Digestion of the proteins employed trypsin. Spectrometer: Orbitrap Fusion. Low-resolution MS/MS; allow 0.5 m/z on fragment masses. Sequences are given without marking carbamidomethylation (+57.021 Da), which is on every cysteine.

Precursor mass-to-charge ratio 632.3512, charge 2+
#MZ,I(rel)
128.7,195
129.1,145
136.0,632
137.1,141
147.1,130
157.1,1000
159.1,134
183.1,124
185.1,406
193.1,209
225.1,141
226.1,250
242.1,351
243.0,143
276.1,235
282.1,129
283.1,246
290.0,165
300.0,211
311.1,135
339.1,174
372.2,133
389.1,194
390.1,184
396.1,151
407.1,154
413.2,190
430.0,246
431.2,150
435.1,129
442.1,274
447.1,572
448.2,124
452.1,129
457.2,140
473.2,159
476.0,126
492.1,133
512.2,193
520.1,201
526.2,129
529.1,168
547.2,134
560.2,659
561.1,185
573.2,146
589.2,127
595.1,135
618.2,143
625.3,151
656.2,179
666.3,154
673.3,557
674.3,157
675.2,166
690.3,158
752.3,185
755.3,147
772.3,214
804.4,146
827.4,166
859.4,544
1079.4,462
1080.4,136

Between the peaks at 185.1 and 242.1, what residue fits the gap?
That is a gap of 57.0, so it matches glycine (G) (residue mass 57.0).

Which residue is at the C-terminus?
It is glutamate (E).

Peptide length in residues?
Its length is 12 residues.

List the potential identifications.
ALGYSVLIGNKE
Chance of being right: 0.99

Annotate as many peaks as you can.
136.0	imm Y
157.1	a2
185.1	b2
242.1	b3
276.1	y2
390.1	y3
447.1	y4
448.2	y4 iso1
492.1	b5
560.2	y5
561.1	y5 iso1
573.2	b6-H2O
673.3	y6
674.3	y6 iso1
755.3	y7-NH3
772.3	y7
859.4	y8
1079.4	y10
1080.4	y10 iso1